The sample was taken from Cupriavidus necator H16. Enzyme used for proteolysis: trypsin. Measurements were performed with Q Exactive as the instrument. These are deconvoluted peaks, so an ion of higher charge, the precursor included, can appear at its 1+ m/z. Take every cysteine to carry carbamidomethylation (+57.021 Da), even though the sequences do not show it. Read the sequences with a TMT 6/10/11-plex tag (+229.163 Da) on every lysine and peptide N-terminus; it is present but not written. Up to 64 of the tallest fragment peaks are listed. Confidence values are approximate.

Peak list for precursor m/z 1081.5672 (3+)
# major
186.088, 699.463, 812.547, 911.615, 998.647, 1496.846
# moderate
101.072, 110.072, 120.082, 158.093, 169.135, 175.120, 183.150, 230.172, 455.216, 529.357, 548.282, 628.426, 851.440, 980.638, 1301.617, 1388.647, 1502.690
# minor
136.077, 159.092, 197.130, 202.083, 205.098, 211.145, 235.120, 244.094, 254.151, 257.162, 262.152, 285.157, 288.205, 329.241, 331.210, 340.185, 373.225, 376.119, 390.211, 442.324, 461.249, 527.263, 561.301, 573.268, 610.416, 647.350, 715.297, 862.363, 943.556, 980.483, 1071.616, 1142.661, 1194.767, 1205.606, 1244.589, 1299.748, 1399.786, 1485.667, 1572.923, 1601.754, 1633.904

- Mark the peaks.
    175.120 y1
  262.152 y2
  390.211 y3
  461.249 y4
  548.282 y5
  647.350 y6
  851.440 y8
  980.483 y9
  1244.589 y11
  1301.617 y12
  1388.647 y13
  1502.690 y14
  1601.754 y15
  329.241 b1
  442.324 b2
  529.357 b3
  628.426 b4
  699.463 b5
  812.547 b6
  911.615 b7
  998.647 b8
  1194.767 b10
  158.093 y1-17
  1485.667 y14-17
  610.416 b4-18
  980.638 b8-18
  169.135 internal-PV-28
  197.130 internal-PV
  202.083 internal-NS
  205.098 internal-GF
  244.094 internal-GDA
  254.151 internal-PVG
  285.157 internal-AVN
  573.268 internal-PVGFGD
  101.072 Q immonium
  120.082 F immonium
  136.077 Y immonium
  230.172 whole tag

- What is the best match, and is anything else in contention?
  VLSVALVSPVGFGDAVNSGYTEGFVSAQSR [99%]